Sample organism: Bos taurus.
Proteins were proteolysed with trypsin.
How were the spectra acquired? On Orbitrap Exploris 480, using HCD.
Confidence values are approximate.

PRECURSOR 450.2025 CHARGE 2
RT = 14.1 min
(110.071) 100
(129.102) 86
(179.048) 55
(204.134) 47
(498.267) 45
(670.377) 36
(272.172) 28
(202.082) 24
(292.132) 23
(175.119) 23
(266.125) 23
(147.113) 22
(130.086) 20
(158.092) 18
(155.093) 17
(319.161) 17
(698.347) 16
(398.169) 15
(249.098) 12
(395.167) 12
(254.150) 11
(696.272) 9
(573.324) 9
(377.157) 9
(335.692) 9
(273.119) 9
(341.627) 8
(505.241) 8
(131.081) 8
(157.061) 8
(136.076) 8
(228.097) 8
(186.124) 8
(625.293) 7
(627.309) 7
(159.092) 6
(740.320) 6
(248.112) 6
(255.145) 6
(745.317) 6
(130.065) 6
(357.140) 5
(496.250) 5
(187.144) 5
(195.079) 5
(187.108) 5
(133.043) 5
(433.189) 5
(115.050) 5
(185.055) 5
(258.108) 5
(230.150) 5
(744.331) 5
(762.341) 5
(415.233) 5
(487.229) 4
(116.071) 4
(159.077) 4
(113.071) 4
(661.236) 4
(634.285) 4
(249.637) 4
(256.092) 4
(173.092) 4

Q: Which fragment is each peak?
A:
m/z 110.071: immonium H
m/z 129.102: y1-H2O+
m/z 130.086: y1-NH3+
m/z 147.113: y1+
m/z 159.092: immonium W
m/z 186.124: y2-H2O+
m/z 187.108: y2-NH3+
m/z 204.134: y2+
m/z 248.112: b2-H2O+
m/z 249.098: b2-NH3+
m/z 266.125: b2+
m/z 319.161: y3+
m/z 395.167: b3+
m/z 487.229: y4-H2O+
m/z 505.241: y4+
m/z 634.285: y5+
m/z 696.272: b5+
m/z 744.331: y6-H2O+
m/z 745.317: y6-NH3+
m/z 762.341: y6+

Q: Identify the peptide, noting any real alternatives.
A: HQEWDGK (firm)

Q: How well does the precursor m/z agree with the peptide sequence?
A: Error in ppm: -3.2 (calculated m/z 450.2039).

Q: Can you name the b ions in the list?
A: b2, b3 and b5.

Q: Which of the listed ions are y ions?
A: y1, y2, y3, y4, y5 and y6.